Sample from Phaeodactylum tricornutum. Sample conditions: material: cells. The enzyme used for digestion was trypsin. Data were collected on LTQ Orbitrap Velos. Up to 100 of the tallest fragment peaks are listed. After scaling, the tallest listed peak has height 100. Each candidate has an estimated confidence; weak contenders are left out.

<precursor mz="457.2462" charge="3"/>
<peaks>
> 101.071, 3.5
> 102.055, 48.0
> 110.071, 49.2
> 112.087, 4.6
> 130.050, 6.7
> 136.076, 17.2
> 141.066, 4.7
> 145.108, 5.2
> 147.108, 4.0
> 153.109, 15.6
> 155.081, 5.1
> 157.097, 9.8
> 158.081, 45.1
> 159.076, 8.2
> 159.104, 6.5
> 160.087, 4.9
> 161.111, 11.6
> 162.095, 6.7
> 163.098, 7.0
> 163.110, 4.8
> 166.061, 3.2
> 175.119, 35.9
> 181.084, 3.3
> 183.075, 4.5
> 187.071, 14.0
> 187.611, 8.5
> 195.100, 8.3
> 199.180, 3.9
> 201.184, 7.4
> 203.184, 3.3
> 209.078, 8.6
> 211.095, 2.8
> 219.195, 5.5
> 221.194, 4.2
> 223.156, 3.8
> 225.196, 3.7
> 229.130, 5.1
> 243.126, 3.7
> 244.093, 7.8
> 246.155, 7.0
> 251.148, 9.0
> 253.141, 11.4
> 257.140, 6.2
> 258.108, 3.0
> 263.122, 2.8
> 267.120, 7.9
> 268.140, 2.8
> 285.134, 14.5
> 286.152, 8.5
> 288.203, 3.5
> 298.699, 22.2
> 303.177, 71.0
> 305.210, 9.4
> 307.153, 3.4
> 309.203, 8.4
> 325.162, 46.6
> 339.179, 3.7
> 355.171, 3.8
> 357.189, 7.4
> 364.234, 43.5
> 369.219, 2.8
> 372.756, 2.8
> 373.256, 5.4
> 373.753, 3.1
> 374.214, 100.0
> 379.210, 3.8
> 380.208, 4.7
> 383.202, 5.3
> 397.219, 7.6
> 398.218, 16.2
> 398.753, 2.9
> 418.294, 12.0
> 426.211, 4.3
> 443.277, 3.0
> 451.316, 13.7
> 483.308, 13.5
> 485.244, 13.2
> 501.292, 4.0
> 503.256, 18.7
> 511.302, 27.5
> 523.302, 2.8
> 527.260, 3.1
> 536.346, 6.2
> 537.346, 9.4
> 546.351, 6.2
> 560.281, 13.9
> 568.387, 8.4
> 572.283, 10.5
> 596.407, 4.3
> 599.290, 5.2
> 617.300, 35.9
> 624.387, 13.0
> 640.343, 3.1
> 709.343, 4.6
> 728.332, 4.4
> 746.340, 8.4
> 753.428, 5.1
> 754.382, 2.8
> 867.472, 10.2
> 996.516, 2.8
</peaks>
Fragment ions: y1 +R (175.12); y2 +A (246.16); y3 +G (303.18); y4 +A (374.21); y4^2 (187.61); y5 +E (503.26); y6 +G (560.28); y7 +G (617.30); y8 +E (746.34); y11^2 +HFL (572.28); b3 +LLH (364.23); b4 +F (511.30); b5 +L (624.39); b6 +E (753.43); b8 +GG (867.47); b9 +E (996.52); y2-NH3 (229.13); y3-NH3 (286.15); y4-NH3 (357.19); y5-H2O (485.24); y5-H2O^2 (243.13); y7-H2O (599.29); y8-H2O (728.33); a2 (199.18); a4 (483.31); internal-EG-CO (159.08); internal-EG (187.07); internal-LH-CO (223.16); internal-EGG (244.09); internal-LH (251.15); internal-HF-CO (257.14); internal-GEA (258.11); internal-HF (285.13); internal-LHF (398.22); internal-HFLE (527.26); E immonium (102.06); H immonium (110.07); R-NH3 immonium (112.09)
First choice: LLHFLEGGEAGAR, 0.99
Mods: none; Molecular formula: C61H96N18O18; Calculated mass: 1368.7150 Da; Mass error: +1.3 ppm; Backbone bonds with an ion: 11 of 12; Organism: Phaeodactylum tricornutum